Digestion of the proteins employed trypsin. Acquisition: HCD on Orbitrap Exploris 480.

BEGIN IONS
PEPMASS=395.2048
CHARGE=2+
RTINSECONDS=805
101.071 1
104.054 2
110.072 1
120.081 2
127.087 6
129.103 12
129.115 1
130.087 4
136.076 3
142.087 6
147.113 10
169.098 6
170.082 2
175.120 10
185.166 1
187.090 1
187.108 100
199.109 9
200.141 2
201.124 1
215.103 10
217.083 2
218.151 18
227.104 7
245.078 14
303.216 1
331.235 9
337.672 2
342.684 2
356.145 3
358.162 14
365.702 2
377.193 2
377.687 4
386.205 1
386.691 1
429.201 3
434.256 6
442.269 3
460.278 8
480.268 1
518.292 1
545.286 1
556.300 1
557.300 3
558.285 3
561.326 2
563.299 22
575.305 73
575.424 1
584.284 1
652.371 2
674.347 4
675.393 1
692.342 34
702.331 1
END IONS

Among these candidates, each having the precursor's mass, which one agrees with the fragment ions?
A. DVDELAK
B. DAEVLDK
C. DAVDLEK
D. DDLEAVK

A, that is, DVDELAK. Ion matches (b and y): 6 for A, 1 for B, 1 for C and 1 for D.

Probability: 99%
Annotation: y1-H2O+ = 129.10 | y1-NH3+ = 130.09 | y1+ = 147.11 | a2+ = 187.11 | y2-H2O+ = 200.14 | y2-NH3+ = 201.12 | b2+ = 215.10 | internal DE-CO = 217.08 | y2+ = 218.15 | internal DE = 245.08 | y3+ = 331.24 | internal DEL = 358.16 | prec-NH3++ = 386.69 | internal DELA = 429.20 | y4-H2O+ = 442.27 | y4+ = 460.28 | y5-H2O+ = 557.30 | y5+ = 575.31